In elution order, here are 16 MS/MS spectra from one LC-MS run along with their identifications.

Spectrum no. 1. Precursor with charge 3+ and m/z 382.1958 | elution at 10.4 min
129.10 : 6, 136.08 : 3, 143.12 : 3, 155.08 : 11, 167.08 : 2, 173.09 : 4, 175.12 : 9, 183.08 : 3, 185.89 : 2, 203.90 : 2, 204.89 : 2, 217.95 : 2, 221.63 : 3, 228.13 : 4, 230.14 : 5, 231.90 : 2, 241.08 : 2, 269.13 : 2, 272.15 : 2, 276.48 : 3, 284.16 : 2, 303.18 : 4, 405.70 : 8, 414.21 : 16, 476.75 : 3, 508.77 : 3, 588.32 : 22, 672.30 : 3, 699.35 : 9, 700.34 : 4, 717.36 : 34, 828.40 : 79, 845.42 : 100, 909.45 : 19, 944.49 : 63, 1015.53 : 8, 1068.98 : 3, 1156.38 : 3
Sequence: EAVQEERQR
Confidence in the match: 0.99
Competing matches: none
Chemical formula: C45H77N17O18; Calculated mass: 1143.5632 Da
Annotated peaks:
- a2, 173.09
- y1, 175.12
- b2-18, 183.08
- y3-17^2+, 221.63
- internal-VQ, 228.13
- y3^2+, 230.14
- y2, 303.18
- y6-18^2+, 414.21
- y4, 588.32
- y5-18, 699.35
- y5-17, 700.34
- y5, 717.36
- y6-17, 828.40
- y6, 845.42
- y7, 944.49
- y8, 1015.53

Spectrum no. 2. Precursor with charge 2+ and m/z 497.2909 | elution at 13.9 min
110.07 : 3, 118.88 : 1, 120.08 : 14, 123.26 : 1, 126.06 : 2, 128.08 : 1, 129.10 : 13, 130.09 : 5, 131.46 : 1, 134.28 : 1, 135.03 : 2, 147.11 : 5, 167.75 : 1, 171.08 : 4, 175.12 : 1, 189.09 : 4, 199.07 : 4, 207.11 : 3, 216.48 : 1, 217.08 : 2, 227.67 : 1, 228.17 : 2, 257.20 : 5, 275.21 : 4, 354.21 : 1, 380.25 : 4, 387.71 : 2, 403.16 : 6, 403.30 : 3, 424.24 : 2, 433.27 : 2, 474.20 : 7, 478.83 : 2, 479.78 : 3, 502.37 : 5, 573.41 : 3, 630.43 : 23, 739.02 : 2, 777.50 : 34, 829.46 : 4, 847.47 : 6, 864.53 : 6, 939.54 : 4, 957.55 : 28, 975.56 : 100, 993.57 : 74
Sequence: ESFGAVKKK
Confidence in the match: 0.99
Competing matches: none
Chemical formula: C45H76N12O13; Calculated mass: 992.5655 Da; Organism: Homo sapiens
Annotated peaks:
- F immonium, 120.08
- y1-18, 129.10
- y1-17, 130.09
- y1, 147.11
- a2, 189.09
- b2-18, 199.07
- b2, 217.08
- y2-18, 257.20
- y2, 275.21
- b4-18, 403.16
- y3, 403.30
- b8^2+, 424.24
- b5-18, 474.20
- y4, 502.37
- y5, 573.41
- y6, 630.43
- y7, 777.50
- b8-18, 829.46
- b8, 847.47
- y8, 864.53
- precursor, 993.57

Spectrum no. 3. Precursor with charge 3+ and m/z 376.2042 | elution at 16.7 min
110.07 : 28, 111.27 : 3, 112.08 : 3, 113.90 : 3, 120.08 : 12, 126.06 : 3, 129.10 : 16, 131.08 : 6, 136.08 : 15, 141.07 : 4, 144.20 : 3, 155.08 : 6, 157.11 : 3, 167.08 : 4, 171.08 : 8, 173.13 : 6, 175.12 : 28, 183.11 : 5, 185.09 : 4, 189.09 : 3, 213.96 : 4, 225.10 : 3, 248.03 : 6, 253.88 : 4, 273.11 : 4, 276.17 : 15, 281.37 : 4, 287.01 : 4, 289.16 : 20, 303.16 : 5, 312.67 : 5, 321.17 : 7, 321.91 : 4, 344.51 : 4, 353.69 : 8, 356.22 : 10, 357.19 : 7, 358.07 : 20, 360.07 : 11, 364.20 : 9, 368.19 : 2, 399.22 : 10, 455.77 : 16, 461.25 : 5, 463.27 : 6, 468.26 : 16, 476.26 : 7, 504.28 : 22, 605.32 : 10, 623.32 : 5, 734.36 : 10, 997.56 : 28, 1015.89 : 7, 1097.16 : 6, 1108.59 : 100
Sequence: ESIRHEVTR
Confidence in the match: 0.99
Competing matches: none
Chemical formula: C46H79N17O16; Calculated mass: 1125.5891 Da; Organism: Homo sapiens
Annotated peaks:
- H immonium, 110.07
- y1-18, 157.11
- y1, 175.12
- a2, 189.09
- y2, 276.17
- b5-18^2+, 303.16
- y5^2+, 321.17
- y6^2+, 399.22
- y7^2+, 455.77
- b4-18, 468.26
- y4, 504.28
- b5-18, 605.32
- b5, 623.32
- b6-18, 734.36
- y8, 997.56

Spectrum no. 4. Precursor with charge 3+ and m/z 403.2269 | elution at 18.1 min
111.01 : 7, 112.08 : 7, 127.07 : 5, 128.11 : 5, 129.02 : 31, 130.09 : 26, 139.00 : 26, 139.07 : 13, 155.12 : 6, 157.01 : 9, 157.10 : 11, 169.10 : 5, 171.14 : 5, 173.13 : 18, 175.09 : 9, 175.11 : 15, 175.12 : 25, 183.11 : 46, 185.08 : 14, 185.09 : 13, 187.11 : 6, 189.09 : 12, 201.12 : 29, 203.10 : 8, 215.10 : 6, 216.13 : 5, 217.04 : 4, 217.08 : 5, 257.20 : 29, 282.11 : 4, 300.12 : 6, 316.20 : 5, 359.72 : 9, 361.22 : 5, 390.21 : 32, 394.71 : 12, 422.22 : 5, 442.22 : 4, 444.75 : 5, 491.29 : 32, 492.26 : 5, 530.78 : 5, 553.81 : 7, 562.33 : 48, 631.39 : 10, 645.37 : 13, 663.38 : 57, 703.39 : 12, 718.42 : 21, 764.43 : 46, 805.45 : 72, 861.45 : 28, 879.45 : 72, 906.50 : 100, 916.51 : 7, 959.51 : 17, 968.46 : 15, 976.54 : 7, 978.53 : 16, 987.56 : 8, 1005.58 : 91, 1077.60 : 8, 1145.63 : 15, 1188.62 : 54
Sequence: TTVTSSKISQR
Confidence in the match: 0.99
Competing matches: none
Chemical formula: C49H90N16O19; Calculated mass: 1206.6568 Da; Organism: Homo sapiens
Annotated peaks:
- a2, 175.11
- y1, 175.12
- b2-18, 185.09
- b2, 203.10
- y5^2+, 316.20
- y6^2+, 359.72
- y3, 390.21
- y8-18^2+, 444.75
- y10^2+, 553.81
- y5, 631.39
- y6, 718.42
- y7, 805.45
- y8, 906.50
- y9-18, 987.56
- y9, 1005.58
Another precursor seems to contribute: EVVDTTASTKR [z=3] - y4 491.29, y5 562.33, y6 663.38, y7 764.43, y8 879.45, y9 978.53, y10 1077.60

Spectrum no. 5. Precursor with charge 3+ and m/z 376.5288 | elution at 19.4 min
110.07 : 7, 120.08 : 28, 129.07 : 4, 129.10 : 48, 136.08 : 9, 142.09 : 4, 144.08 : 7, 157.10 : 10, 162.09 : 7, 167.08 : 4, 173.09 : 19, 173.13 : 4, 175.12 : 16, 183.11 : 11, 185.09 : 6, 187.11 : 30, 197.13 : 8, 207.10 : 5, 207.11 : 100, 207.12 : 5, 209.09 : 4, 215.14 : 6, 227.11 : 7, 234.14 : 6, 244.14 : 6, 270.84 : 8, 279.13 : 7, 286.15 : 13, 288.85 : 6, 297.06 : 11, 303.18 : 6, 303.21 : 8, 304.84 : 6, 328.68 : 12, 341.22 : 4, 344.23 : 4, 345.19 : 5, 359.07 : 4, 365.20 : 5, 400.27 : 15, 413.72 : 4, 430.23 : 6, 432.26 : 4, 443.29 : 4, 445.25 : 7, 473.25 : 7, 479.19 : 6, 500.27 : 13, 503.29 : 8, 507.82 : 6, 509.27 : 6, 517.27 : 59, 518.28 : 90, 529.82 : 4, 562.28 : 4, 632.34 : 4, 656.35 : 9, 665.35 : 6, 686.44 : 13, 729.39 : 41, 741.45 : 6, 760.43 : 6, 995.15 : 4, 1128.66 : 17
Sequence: DVSPPEAEKR
Confidence in the match: 0.90
Competing matches: none
Chemical formula: C47H78N14O18; Calculated mass: 1126.5619 Da; Organism: Homo sapiens
Annotated peaks:
- y1, 175.12
- a2, 187.11
- y2, 303.21
- y6^2+, 365.20
- y7^2+, 413.72
- y3, 432.26
- y4, 503.29
- y5, 632.34
- y6, 729.39

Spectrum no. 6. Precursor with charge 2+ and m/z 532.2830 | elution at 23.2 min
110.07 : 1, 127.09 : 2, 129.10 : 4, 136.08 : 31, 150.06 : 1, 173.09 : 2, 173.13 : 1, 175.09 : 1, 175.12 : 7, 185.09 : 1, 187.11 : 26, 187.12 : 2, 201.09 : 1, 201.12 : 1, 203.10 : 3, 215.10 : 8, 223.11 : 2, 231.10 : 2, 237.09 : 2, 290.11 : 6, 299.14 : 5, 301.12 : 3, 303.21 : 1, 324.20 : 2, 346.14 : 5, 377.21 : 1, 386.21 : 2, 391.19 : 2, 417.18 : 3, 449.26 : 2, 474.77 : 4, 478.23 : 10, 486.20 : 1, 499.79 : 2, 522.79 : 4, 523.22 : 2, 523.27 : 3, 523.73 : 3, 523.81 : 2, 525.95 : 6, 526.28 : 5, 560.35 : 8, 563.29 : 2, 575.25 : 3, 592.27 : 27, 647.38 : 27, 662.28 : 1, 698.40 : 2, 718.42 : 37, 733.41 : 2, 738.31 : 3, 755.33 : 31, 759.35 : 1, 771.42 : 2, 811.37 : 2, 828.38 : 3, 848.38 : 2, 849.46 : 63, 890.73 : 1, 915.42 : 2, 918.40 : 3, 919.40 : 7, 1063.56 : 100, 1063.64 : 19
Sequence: DVMASGTVKR
Confidence in the match: 0.99
Competing matches: none
Chemical formula: C43H78N14O15S; Calculated mass: 1062.5492 Da; Organism: Homo sapiens
Annotated peaks:
- y1, 175.12
- a2, 187.11
- b2, 215.10
- y2, 303.21
- y6^2+, 324.20
- b3, 346.14
- b4, 417.18
- y9^2+, 474.77
- b5-18, 486.20
- precursor-18^2+, 523.27
- y5, 560.35
- y6, 647.38
- b7, 662.28
- y7, 718.42
- y8, 849.46
- precursor, 1063.56
Another precursor seems to contribute: GSYYNSSER [z=2] - y3 391.19, y4 478.23, y5 592.27, y6 755.33, y7 918.40

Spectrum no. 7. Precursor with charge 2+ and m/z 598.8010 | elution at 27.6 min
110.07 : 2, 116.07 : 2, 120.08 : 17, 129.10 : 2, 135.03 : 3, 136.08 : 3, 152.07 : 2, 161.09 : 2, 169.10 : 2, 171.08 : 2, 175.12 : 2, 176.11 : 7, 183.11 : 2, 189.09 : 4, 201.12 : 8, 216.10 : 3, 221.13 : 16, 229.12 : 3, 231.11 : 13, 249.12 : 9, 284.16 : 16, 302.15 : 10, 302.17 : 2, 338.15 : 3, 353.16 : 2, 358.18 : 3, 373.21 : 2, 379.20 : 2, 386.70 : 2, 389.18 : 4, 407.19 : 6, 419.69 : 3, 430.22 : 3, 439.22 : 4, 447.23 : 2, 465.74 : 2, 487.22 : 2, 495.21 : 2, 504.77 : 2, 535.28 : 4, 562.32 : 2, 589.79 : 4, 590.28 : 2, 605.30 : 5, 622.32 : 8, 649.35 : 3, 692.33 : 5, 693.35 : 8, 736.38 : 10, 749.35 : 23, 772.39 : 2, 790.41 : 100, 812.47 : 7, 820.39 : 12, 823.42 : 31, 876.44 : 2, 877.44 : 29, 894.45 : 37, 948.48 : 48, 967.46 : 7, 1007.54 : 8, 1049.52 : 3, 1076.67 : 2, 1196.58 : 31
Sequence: FTASPASSTTAR
Confidence in the match: 0.99
Competing matches: none
Chemical formula: C50H81N15O19; Calculated mass: 1195.5833 Da; Organism: Homo sapiens
Annotated peaks:
- F immonium, 120.08
- internal-PA, 169.10
- y1, 175.12
- a2, 221.13
- b2-18, 231.11
- b2, 249.12
- b3-18, 302.15
- a4, 379.20
- y8-18^2+, 386.70
- b4-18, 389.18
- b4, 407.19
- y9-18^2+, 430.22
- y9^2+, 439.22
- y10-18^2+, 465.74
- y5, 535.28
- precursor-18^2+, 589.79
- y6, 622.32
- y7, 693.35
- b8, 749.35
- y8-18, 772.39
- y8, 790.41
- y9, 877.44
- y10, 948.48
- y11, 1049.52
- precursor, 1196.58
Another precursor seems to contribute: STIASSSSSQLK [z=2] - b2 189.09, b3 302.17, b4 373.21, y5 562.32, y6 649.35, y7 736.38, y8 823.42, y9 894.45, y10 1007.54

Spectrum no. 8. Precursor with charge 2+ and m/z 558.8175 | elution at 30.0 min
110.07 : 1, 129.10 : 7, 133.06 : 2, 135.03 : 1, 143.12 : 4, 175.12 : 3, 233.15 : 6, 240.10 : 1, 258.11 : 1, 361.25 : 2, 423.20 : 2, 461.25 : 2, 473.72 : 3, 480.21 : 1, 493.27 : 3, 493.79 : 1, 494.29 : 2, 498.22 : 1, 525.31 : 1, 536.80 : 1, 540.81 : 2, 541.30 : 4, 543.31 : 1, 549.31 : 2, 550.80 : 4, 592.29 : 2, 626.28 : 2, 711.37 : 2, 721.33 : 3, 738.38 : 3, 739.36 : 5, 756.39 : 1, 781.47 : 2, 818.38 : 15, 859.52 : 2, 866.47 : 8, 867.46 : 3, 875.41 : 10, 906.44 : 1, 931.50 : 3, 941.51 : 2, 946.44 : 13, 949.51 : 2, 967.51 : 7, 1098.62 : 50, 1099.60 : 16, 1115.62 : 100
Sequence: QEKEQIKTL
Confidence in the match: 0.90
Competing matches: none
Chemical formula: C48H85N13O17; Calculated mass: 1115.6186 Da; Organism: Homo sapiens
Annotated peaks:
- y2, 233.15
- b2-18, 240.10
- b2, 258.11
- y3, 361.25
- b8^2+, 493.27
- b4-17, 498.22
- b5-17, 626.28
- b6-18, 738.38
- b6-17, 739.36
- b6, 756.39
- y7, 859.52
- b7-18, 866.47
- b7-17, 867.46

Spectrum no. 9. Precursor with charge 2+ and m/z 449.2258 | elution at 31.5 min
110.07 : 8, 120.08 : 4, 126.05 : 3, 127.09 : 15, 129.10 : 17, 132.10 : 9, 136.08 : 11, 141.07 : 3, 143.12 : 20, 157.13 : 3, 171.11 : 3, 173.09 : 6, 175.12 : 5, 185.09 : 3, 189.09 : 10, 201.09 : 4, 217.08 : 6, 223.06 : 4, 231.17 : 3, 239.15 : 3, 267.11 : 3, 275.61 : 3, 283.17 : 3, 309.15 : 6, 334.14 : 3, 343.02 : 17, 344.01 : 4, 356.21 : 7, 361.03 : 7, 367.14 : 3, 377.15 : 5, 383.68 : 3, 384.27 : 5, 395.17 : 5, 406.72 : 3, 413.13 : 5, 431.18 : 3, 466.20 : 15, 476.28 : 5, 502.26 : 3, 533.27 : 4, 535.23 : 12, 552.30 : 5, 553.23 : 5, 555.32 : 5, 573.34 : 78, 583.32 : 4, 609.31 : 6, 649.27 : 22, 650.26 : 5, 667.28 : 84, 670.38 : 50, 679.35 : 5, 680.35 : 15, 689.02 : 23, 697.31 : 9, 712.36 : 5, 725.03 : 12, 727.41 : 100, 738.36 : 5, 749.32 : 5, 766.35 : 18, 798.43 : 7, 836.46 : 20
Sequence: HEQASNVL
Confidence in the match: 0.99
Competing matches: none
Chemical formula: C37H60N12O14; Calculated mass: 896.4352 Da; Organism: Homo sapiens
Annotated peaks:
- H immonium, 110.07
- y1, 132.10
- y2, 231.17
- b2, 267.11
- b6^2+, 334.14
- b3-18, 377.15
- b7^2+, 383.68
- b3, 395.17
- b4, 466.20
- b5-18, 535.23
- b5, 553.23
- b6-18, 649.27
- b6, 667.28
- a7, 738.36
- b7-17, 749.32
- b7, 766.35

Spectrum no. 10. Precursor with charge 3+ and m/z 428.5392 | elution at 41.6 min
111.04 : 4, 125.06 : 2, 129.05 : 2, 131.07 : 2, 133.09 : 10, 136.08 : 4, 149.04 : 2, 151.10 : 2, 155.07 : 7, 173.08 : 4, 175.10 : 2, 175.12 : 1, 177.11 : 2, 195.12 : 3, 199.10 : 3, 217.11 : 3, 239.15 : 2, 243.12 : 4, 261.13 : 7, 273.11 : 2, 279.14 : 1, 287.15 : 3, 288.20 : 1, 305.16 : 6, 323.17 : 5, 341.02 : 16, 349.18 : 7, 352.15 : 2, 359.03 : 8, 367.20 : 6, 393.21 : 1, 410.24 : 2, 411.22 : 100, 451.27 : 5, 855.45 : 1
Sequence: DTHTNTYYLR
Confidence in the match: 0.90
Competing matches: none
Chemical formula: C56H82N16O19; Calculated mass: 1282.5942 Da; Organism: Homo sapiens
Annotated peaks:
- Y immonium, 136.08
- y1, 175.12
- y2, 288.20
- y5-18^2+, 349.18
- y3, 451.27

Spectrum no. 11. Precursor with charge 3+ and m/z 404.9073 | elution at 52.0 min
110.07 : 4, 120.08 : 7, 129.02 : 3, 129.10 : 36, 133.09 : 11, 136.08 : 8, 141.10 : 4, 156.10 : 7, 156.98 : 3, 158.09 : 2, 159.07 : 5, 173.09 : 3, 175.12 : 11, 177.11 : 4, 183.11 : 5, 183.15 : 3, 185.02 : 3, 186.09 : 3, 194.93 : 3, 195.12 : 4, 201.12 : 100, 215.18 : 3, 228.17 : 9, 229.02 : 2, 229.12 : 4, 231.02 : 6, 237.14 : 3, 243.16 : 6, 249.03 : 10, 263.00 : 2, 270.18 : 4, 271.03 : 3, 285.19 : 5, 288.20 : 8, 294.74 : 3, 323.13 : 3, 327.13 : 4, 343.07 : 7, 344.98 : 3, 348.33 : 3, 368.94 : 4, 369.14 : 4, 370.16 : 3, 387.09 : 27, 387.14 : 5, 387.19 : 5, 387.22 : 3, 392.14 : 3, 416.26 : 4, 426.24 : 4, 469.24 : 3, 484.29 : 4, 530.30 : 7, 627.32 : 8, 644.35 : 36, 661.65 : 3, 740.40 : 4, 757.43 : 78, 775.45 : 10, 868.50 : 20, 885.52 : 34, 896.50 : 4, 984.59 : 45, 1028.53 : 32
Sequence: DIVKINNQLR
Confidence in the match: 0.99
Competing matches: none
Chemical formula: C52H93N17O16; Calculated mass: 1211.6986 Da; Organism: Homo sapiens
Annotated peaks:
- y1-17, 158.09
- y1, 175.12
- a2, 201.12
- internal-VK, 228.17
- b2, 229.12
- b5^2+, 285.19
- y2, 288.20
- y3, 416.26
- y8-17^2+, 484.29
- y4, 530.30
- y5-17, 627.32
- y5, 644.35
- y6-17, 740.40
- y6, 757.43
- y7-17, 868.50
- y7, 885.52
- y8, 984.59

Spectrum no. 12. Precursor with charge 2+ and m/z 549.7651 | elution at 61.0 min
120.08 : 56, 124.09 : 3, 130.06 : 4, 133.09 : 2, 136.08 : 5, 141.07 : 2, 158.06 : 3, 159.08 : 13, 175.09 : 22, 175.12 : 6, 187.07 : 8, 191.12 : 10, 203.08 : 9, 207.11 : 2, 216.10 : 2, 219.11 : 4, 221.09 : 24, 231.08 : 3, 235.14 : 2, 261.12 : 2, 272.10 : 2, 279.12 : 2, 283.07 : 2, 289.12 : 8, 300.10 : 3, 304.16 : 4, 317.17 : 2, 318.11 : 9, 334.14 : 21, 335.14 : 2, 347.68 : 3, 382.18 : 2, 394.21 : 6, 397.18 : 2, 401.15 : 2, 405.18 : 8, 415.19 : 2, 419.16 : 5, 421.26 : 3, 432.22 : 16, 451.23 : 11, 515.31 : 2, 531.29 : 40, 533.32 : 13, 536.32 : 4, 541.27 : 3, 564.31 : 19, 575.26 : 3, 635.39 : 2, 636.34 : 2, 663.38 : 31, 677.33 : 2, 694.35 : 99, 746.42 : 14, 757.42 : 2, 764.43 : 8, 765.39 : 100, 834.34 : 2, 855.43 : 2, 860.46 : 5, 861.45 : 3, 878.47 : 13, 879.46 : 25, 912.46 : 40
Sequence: DAFAYVQER
Confidence in the match: 0.99
Competing matches: none
Chemical formula: C49H71N13O16; Calculated mass: 1097.5142 Da; Organism: Homo sapiens
Annotated peaks:
- F immonium, 120.08
- Y immonium, 136.08
- a2, 159.08
- y1, 175.12
- b2, 187.07
- internal-AF-28, 191.12
- internal-AF, 219.11
- y2, 304.16
- b3, 334.14
- y5^2+, 347.68
- internal-FAY, 382.18
- b4, 405.18
- y3-17, 415.19
- y3, 432.22
- y4, 531.29
- y5-17, 677.33
- y5, 694.35
- y6, 765.39
- y7, 912.46

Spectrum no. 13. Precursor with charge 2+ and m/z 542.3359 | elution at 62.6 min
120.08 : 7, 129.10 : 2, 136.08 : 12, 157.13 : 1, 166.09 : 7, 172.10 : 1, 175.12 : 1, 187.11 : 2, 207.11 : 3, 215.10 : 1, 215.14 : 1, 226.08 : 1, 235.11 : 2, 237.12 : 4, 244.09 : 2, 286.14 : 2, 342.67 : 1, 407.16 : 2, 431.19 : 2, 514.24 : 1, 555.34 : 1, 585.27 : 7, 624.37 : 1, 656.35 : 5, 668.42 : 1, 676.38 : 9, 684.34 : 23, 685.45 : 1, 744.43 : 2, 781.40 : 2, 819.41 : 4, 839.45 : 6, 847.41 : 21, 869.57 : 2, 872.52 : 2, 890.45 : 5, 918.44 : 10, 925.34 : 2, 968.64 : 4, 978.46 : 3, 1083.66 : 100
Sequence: DVAIIAGRLR
Confidence in the match: 0.90
Competing matches: none
Chemical formula: C47H86N16O13; Calculated mass: 1082.6560 Da; Organism: Homo sapiens
Annotated peaks:
- y1, 175.12
- a2, 187.11
- b2, 215.10
- b3, 286.14
- y5-17, 555.34
- y6-17, 668.42
- y6, 685.45
- y8, 869.57
- y9, 968.64
- precursor, 1083.66
Another precursor seems to contribute: RENNAVYAF [z=2] - y1 166.09, y2 237.12, b4 514.24, b5 585.27, b6 684.34, b7 847.41, b8 918.44

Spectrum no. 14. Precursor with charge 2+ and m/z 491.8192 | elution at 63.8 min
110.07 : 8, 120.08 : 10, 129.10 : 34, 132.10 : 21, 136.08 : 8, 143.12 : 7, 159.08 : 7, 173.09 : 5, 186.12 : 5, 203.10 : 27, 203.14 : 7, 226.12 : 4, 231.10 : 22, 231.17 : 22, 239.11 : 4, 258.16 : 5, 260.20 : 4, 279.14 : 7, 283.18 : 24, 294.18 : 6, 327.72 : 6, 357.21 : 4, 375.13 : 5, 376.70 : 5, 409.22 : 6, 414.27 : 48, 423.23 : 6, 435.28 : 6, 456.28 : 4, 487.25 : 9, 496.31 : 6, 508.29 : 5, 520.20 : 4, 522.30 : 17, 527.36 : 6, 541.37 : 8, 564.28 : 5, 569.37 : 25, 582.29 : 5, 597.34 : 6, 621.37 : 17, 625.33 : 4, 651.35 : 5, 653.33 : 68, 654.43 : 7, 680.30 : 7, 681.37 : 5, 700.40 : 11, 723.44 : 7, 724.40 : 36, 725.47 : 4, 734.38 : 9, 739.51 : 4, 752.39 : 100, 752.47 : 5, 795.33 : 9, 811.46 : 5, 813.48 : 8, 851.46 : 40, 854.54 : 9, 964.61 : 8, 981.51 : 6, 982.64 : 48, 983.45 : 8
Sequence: KDVLIPGKL
Confidence in the match: 0.99
Competing matches: none
Chemical formula: C46H83N11O12; Calculated mass: 981.6223 Da; Organism: Homo sapiens
Annotated peaks:
- y1, 132.10
- b2-18, 226.12
- y2, 260.20
- y4, 414.27
- b4, 456.28
- y5, 527.36
- a5, 541.37
- b5, 569.37
- b7, 723.44
- y7, 739.51
- y8, 854.54
- precursor, 982.64
Another precursor seems to contribute: TEITHAVVI [z=2] - b2 231.10, y2 231.17, b5 582.29, b6 653.33, b7 752.39, y7 752.47, b8 851.46

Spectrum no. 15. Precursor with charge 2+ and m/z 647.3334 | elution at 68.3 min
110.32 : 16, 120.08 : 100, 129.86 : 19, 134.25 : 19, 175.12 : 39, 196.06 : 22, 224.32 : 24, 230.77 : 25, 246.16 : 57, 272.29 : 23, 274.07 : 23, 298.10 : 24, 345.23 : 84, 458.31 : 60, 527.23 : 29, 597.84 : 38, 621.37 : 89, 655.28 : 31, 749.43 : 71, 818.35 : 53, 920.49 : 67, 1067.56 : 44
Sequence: EPFGNQYIVAR
Confidence in the match: 0.99
Competing matches: none
Chemical formula: C59H88N16O17; Calculated mass: 1292.6513 Da; Organism: Homo sapiens
Annotated peaks:
- F immonium, 120.08
- y1, 175.12
- y2, 246.16
- y3, 345.23
- y4, 458.31
- b5-18, 527.23
- y5, 621.37
- b6-18, 655.28
- y6, 749.43
- b7-18, 818.35
- y8, 920.49
- y9, 1067.56

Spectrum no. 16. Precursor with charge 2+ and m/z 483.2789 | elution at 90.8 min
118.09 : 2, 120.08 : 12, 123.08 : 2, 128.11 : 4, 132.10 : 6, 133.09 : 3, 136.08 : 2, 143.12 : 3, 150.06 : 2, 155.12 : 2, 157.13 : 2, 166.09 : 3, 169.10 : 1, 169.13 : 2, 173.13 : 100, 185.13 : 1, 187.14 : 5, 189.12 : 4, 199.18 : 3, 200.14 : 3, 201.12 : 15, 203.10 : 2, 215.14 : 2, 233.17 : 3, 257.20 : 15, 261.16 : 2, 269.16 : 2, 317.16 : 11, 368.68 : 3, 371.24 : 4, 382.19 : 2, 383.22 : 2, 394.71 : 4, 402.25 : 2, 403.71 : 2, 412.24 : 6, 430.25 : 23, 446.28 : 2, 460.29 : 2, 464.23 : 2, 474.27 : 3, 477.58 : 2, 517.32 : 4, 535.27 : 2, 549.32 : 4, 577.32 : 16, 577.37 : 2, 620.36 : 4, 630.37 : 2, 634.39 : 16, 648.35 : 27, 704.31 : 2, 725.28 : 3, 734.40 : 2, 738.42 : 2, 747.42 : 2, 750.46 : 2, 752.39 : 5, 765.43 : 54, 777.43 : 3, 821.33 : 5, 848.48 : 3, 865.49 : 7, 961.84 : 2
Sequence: TVMGKIFAV
Confidence in the match: 0.99
Competing matches: none
Chemical formula: C45H76N10O11S; Calculated mass: 964.5416 Da; Organism: Homo sapiens
Annotated peaks:
- y1, 118.09
- F immonium, 120.08
- a2, 173.13
- y2, 189.12
- b2, 201.12
- internal-IF-28, 233.17
- internal-IF, 261.16
- internal-MGK, 317.16
- y7^2+, 383.22
- internal-MGKI, 430.25
- internal-GKIF, 446.28
- internal-KIFA, 460.29
- precursor-18^2+, 474.27
- y5, 577.37
- b6, 630.37
- y6, 634.39
- y7, 765.43
- b7, 777.43
- b8, 848.48

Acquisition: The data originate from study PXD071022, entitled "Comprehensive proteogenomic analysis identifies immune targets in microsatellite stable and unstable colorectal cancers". In terms of species, the sample is from Homo sapiens. Recorded for this sample: material: primary tumor tissue (colon); clinical group: colorectal adenocarcinoma; extract: HLA class I peptides (W6/32 immunoprecipitation). No enzymatic digestion preceded the measurement of these peptides. Instrument for these spectra: Orbitrap Ascend.